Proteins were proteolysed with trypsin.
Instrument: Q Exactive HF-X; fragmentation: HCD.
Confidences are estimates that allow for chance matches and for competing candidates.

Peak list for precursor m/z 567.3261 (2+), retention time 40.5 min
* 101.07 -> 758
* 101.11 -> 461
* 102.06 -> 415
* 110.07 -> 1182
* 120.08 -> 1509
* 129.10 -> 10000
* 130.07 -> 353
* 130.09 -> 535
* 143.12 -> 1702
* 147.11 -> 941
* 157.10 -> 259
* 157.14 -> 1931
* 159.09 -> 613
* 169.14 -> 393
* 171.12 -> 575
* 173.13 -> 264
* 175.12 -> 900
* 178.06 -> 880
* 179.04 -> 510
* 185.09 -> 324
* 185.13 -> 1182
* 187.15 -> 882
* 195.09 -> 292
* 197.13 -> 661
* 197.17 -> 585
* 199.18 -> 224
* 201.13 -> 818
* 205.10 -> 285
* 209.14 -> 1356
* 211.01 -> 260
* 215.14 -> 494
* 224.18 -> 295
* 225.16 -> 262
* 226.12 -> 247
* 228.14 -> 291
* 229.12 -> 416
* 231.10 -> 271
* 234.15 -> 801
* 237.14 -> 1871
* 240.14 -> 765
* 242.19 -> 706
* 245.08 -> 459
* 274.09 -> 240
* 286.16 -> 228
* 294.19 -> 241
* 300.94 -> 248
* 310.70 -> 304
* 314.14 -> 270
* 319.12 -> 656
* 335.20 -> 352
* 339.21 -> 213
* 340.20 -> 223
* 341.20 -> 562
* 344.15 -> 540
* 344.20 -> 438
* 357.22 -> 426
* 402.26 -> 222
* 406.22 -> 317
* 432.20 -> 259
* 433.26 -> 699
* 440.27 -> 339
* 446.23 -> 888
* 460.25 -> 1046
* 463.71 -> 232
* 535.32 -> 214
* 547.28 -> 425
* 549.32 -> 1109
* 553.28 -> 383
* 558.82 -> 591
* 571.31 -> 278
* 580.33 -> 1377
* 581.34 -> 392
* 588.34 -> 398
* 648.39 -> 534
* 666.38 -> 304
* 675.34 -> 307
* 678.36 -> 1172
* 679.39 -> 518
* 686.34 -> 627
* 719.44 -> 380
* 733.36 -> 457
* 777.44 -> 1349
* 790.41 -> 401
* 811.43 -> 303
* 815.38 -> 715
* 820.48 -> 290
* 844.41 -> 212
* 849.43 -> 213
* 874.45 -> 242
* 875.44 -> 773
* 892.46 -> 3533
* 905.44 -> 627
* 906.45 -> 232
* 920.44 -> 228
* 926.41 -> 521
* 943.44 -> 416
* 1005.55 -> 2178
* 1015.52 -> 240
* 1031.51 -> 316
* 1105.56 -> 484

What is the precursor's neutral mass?
1132.638 Da, calculated as (m/z − 1.00728) × 2.

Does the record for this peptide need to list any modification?
No.

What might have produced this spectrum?
KLDVEFVQR (very strong, 99%)

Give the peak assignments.
175.12 y1; 402.26 y3; 549.32 y4; 678.36 y5; 777.44 y6; 892.46 y7; 1005.55 y8; 242.19 b2; 357.22 b3; 286.16 y2-NH3; 874.45 y7-H2O; 875.44 y7-NH3; 224.18 b2-H2O; 225.16 b2-NH3; 339.21 b3-H2O; 101.11 a1; 558.82 prec-NH3^2; 101.07 imm(Q); 102.06 imm(E); 120.08 imm(F)

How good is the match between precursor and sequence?
m/z calculated: 567.3193. Resulting error: +12.0 ppm.

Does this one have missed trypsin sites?
1 in total, after K1.

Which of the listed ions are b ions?
b2 and b3.